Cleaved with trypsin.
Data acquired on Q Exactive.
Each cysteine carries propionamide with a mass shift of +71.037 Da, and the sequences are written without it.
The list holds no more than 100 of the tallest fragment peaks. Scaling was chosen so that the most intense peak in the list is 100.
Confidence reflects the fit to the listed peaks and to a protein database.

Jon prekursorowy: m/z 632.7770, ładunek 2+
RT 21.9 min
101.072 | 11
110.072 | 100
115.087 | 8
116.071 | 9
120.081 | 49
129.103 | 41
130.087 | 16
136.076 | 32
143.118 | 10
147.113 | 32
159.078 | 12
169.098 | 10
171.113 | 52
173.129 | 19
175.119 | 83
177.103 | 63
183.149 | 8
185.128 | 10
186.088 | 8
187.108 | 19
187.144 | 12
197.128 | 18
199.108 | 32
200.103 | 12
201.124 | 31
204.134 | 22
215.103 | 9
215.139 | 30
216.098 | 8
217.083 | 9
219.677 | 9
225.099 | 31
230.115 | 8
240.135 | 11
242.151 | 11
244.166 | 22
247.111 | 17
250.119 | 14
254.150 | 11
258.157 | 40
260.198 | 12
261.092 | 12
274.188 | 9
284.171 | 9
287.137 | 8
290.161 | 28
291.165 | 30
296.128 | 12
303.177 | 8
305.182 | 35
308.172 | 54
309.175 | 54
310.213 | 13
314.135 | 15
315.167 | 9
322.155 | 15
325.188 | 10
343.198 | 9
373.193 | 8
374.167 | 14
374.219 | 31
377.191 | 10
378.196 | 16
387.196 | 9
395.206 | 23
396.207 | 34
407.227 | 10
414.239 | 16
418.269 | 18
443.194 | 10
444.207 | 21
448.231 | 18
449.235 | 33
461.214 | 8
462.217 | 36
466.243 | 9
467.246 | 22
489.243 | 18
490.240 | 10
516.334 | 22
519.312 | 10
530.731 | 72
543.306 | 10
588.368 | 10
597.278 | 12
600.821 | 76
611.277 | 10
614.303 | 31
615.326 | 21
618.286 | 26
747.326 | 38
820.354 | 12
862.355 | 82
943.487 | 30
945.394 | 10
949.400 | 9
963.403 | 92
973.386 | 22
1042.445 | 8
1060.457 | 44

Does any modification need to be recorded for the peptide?
The answer is no.

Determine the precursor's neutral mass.
Mass (neutral) 1263.539 Da, computed as (m/z − 1.00728) × 2.

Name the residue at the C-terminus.
It is arginine (R).

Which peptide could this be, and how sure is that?
GFPTDEEDAQR [99%]

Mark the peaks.
101.072 (imm(Q)); 120.081 (imm(F)); 175.119 (y1+); 177.103 (a2+); 303.177 (y2+); 314.135 (internal PTD); 374.167 (y6++); 374.219 (y3+); 489.243 (y4+); 530.731 (y9++); 618.286 (y5+); 747.326 (y6+); 862.355 (y7+); 945.394 (y8-H2O+); 963.403 (y8+); 1042.445 (y9-H2O+); 1060.457 (y9+)

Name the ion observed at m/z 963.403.
The ion y8+ gives the peak at m/z 963.403; it corresponds to the last 8 residues (TDEEDAQR), charge 1+.

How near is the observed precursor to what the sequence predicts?
Against the calculated m/z of 632.7757, the error is +2.1 ppm.